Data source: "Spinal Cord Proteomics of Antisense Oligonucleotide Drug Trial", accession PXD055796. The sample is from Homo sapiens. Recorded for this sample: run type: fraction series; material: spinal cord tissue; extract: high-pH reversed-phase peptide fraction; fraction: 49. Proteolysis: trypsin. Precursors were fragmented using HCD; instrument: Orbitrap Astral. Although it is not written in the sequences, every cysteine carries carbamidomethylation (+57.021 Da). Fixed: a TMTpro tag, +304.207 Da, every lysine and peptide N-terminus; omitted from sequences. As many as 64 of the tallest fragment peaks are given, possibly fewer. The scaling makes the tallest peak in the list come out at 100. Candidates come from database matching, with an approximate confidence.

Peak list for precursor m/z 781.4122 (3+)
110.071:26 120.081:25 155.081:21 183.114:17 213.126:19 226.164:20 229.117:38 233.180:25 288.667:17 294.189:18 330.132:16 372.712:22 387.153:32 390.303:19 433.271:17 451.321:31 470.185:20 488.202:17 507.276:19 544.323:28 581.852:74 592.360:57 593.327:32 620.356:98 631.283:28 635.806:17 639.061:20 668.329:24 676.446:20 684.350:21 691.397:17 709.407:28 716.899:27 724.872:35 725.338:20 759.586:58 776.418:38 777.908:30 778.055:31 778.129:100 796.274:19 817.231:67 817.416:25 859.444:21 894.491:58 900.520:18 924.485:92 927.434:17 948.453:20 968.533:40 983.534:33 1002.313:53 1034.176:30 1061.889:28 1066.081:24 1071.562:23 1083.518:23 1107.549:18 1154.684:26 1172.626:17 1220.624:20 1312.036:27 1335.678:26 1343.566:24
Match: DSLPSSDTLDLNAEEK (confidence 99%)
Modifications: only the fixed ones
Molecular formula: C87[13C]14H166N20[15N]4O38
Calculated monoisotopic mass: 2341.2146 Da
Mass error: +0.1 ppm
Share of listed intensity explained: 20%
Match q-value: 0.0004
Organism: Homo sapiens
Interpreted peaks:
110.071 26 ?
120.081 25 ?
155.081 21 ?
183.114 17 ?
213.126 19 ?
226.164 20 y1++
229.117 38 ?
233.180 25 ?
288.667 17 ?
294.189 18 ?
330.132 16 ?
372.712 22 ?
387.153 32 ?
390.303 19 ?
433.271 17 ?
451.321 31 y1+
470.185 20 ?
488.202 17 ?
507.276 19 b2+
544.323 28 ?
581.852 74 ?
592.360 57 a3+
593.327 32 ?
620.356 98 b3+
631.283 28 ?
635.806 17 ?
639.061 20 ?
668.329 24 ?
676.446 20 ?
684.350 21 ?
691.397 17 y3-H2O+
709.407 28 y3+
716.899 27 ?
724.872 35 ?
725.338 20 ?
759.586 58 ?
776.418 38 ?
777.908 30 ?
778.055 31 ?
778.129 100 ?
796.274 19 ?
817.231 67 ?
817.416 25 ?
859.444 21 ?
894.491 58 y5+
900.520 18 ?
924.485 92 ?
927.434 17 ?
948.453 20 ?
968.533 40 ?
983.534 33 ?
1002.313 53 ?
1034.176 30 ?
1061.889 28 ?
1066.081 24 ?
1071.562 23 ?
1083.518 23 ?
1107.549 18 b8+
1154.684 26 ?
1172.626 17 ?
1220.624 20 b9+
1312.036 27 ?
1335.678 26 b10+
1343.566 24 ?